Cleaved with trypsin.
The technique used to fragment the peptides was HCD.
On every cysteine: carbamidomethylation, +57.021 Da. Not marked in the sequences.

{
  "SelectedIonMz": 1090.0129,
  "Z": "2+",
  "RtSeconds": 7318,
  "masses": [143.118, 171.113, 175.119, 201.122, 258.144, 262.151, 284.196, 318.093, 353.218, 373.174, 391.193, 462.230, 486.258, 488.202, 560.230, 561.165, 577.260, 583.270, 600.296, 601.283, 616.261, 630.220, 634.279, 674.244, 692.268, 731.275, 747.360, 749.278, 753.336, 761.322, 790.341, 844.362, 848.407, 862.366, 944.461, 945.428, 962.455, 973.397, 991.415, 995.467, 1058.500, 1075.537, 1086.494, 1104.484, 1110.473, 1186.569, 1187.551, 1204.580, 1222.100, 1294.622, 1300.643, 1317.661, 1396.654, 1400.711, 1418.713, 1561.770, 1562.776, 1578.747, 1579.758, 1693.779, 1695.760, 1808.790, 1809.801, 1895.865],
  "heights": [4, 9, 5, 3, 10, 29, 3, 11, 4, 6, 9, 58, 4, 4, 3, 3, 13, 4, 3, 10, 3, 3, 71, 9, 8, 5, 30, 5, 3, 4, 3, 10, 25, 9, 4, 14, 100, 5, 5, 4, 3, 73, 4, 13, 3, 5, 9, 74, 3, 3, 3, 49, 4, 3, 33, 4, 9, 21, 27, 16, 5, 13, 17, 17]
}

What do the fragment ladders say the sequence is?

Precursor m/z = 1090.0129, charge = 2+, neutral mass = 2178.011 Da.

Reading the y ions from the C-terminus, with water plus a proton (19.018) as the start:
y1 175.119: +156.101 = R
y2 262.151: +87.032 = S
y3 391.193: +129.042 = E
y4 462.230: +71.037 = A
y5 577.260: +115.030 = D
y6 634.279: +57.019 = G
y7 747.360: +113.081 = L/I
y8 848.407: +101.047 = T
y9 962.455: +114.048 = N
y10 1075.537: +113.082 = L/I
y11 1204.580: +129.043 = E
y12 1317.661: +113.081 = L/I
y13 1418.713: +101.052 = T
y14 1578.747: +160.034 = C(+57.02)
y15 1693.779: +115.032 = D
y16 1808.790: +115.011 = D
From the last y ion up to MH+: 370.23 = residues not identified by this step

b series, N-terminal end first, starting from the mass of a proton (1.007):
b2 171.113: +170.106 = a gap that could be A + V, or G + L/I
b3 284.196: +113.083 = L/I
b5 486.258: +202.062 = a gap that could be A + M, or D + S
b6 601.283: +115.025 = D
b7 761.322: +160.039 = C(+57.02)
b8 862.366: +101.044 = T
b10 1104.484: +242.118 = a gap that could be E + L/I, or K + N, or N + Q

Given the precursor mass, the b ion at 284.196 and the y ion at 1808.790 break bonds that are 87.04 apart: S

Combined: [170.106]LSDDCTLELNTLGDAESR. These steps give only the mass of each gap. L is written for L/I.

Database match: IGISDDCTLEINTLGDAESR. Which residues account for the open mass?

The gap of 170.106 is IG, calculated 170.106.
Peptide mass: 2178.011 Da (calculated).

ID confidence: 99%
Ions assigned:
143.12 → a2
171.11 → b2
175.12 → y1
201.12 → internal IS
258.14 → internal GIS
262.15 → y2
284.20 → b3
318.09 → internal SDD
353.22 → b4-H2O
373.17 → internal GISD
391.19 → y3
462.23 → y4
486.26 → b5
560.23 → y5-NH3
577.26 → y5
583.27 → b6-H2O
601.28 → b6
616.26 → y6-H2O
634.28 → y6
747.36 → y7
761.32 → b7
848.41 → y8
862.37 → b8
945.43 → y9-NH3
962.46 → y9
1058.50 → y10-NH3
1075.54 → y10
1104.48 → b10
1186.57 → y11-H2O
1187.55 → y11-NH3
1204.58 → y11
1300.64 → y12-NH3
1317.66 → y12
1400.71 → y13-H2O
1418.71 → y13
1578.75 → y14
1579.76 → y14+i
1693.78 → y15
1808.79 → y16
1809.80 → y16+i